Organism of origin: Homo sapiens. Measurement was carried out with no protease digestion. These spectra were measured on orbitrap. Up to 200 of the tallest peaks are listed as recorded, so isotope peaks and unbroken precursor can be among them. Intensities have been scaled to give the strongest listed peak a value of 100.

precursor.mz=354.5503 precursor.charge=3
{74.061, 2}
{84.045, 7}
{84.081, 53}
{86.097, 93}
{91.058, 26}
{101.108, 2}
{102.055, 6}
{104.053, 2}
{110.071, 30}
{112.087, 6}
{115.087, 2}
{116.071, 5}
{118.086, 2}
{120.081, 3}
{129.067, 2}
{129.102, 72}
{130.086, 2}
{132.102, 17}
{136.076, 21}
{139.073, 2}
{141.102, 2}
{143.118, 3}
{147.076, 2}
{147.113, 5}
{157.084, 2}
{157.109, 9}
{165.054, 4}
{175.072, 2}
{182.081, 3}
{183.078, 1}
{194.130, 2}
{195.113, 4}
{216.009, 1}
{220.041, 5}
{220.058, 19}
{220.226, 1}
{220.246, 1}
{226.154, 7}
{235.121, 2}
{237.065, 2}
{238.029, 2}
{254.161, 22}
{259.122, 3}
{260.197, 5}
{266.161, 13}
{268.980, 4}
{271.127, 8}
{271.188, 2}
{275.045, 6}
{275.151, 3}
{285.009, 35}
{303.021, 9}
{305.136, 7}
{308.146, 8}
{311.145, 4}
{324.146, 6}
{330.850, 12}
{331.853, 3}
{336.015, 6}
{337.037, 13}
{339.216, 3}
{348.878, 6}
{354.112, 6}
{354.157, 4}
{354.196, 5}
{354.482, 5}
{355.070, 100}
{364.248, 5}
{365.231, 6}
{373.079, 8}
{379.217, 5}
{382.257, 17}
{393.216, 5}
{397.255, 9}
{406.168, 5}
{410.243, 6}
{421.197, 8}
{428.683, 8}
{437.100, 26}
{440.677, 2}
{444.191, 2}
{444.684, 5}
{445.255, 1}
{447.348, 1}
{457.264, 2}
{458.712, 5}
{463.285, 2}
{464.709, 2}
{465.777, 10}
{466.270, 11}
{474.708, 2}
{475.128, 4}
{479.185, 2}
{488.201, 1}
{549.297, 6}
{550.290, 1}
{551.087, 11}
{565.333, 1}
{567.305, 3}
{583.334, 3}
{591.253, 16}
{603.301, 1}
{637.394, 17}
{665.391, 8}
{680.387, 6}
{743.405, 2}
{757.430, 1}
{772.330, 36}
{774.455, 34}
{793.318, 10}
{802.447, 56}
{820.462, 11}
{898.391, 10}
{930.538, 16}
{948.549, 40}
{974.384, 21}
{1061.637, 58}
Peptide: RPKPWHKL
P(correct): 99%
Other contenders: nothing close
Mods: none; Chemical formula: C51H80N16O9; Monoisotopic mass: 1060.6294 Da; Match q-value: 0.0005; Precursor neutral mass: 1060.629 Da
Ions assigned: y1 (132.102) | y2 (260.197) | y3 (397.255) | y4 (583.334) | y5 (680.387) | b2 (254.161) | b3 (382.257) | b5 (665.391) | b6 (802.447) | b7 (930.538) | b7^2+ (465.777) | b3-H2O (364.248) | b3-NH3 (365.231) | b6-NH3^2+ (393.216) | b7-NH3^2+ (457.264) | a5 (637.394) | a6 (774.455) | precursor-NH3^3+ (348.878) | precursor (1061.637) | int(PWH) (421.197) | immonium K-NH3 (84.081) | immonium L/I (86.097) | immonium K (101.108) | immonium H (110.071) | immonium R-NH3 (112.087)